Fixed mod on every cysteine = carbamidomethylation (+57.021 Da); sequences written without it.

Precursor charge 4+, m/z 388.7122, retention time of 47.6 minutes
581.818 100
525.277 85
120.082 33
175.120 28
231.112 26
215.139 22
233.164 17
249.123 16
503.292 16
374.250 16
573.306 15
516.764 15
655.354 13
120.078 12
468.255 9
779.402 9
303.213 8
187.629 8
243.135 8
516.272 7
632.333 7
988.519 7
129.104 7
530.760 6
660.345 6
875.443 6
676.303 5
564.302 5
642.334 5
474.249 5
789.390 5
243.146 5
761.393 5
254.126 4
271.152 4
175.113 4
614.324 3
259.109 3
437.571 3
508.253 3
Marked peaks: imm F 120.082 | y1 175.120 | y3 2+ 187.629 | a2 215.139 | b2 243.135 | y4-H2O 2+ 243.146 | NR internal 271.152 | y2 303.213 | y3 374.250 | y7 2+ 468.255 | b8-H2O 2+ 516.272 | b8-NH3 2+ 516.764 | b8 2+ 525.277 | y9-NH3 2+ 573.306 | y9 2+ 581.818 | y5-H2O 614.324 | y5 632.333 | y10 2+ 655.354 | y6-H2O 761.393 | y6 779.402
Potential peptides: {"LEFLNRFEEAKR": "very strong"}
Monoisotopic mass: 1550.8205 Da | Share of listed intensity explained: 72% | Neutral mass: 1550.820 Da

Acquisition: The sample originates from Homo sapiens. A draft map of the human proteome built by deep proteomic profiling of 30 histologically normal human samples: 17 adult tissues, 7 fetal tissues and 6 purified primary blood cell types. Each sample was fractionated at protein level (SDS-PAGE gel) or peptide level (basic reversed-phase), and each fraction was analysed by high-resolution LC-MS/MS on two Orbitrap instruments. Recorded for this sample: clinical group: histologically normal; time: fetal; material: gut; extract: basic reversed-phase peptide fractionation; method: basic reversed-phase fractionation, LTQ Orbitrap Elite; fraction: 15. The spectra were recorded with HCD fragmentation.